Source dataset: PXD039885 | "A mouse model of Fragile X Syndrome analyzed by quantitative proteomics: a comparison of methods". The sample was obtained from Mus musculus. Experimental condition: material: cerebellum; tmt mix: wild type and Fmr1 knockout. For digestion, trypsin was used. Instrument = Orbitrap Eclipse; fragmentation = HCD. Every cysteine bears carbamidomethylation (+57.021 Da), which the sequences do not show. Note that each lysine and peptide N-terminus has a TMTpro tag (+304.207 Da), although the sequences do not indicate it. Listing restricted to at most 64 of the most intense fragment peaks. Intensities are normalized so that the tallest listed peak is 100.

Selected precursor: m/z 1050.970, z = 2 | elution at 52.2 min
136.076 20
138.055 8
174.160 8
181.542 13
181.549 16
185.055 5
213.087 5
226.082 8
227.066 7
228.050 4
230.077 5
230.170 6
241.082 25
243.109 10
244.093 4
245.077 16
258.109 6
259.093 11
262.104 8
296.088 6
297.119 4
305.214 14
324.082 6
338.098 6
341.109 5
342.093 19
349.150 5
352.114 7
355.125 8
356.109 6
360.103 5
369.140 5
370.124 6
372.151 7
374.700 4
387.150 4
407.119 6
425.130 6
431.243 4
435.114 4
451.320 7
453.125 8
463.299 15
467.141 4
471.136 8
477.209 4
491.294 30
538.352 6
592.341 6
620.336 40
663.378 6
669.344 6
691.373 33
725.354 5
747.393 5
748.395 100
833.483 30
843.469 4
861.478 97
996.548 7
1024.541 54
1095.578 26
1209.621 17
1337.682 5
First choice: WEAGIYANQEEEDNE (confidence 99%)
Mods: only the fixed ones | Chemical formula: C84[13C]7H130N20[15N]2O35 | Calculated mass: 2099.9244 Da | Explained intensity: 73% | Backbone bonds with an ion: 10 of 14 | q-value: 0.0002 | Protein's organism: Mus musculus
Fragment annotation: {"immonium Y": 136.076, "internal-DN": 230.077, "internal-EE-H2O": 241.082, "internal-NQ": 243.109, "y2-H2O": 244.093, "y2-NH3": 245.077, "internal-QE": 258.109, "internal-EE": 259.093, "y2": 262.104, "cleaved tag": 305.214, "internal-YAN": 349.150, "y3-NH3": 360.103, "internal-QEE-H2O": 369.140, "internal-NQE": 372.151, "internal-QEE": 387.150, "a1": 463.299, "internal-YANQ": 477.209, "b1": 491.294, "a2": 592.341, "b2": 620.336, "a3": 663.378, "b3": 691.373, "b4": 748.395, "a5": 833.483, "b5-H2O": 843.469, "b5": 861.478, "a6": 996.548, "b6": 1024.541, "b7": 1095.578, "b8": 1209.621, "b9": 1337.682}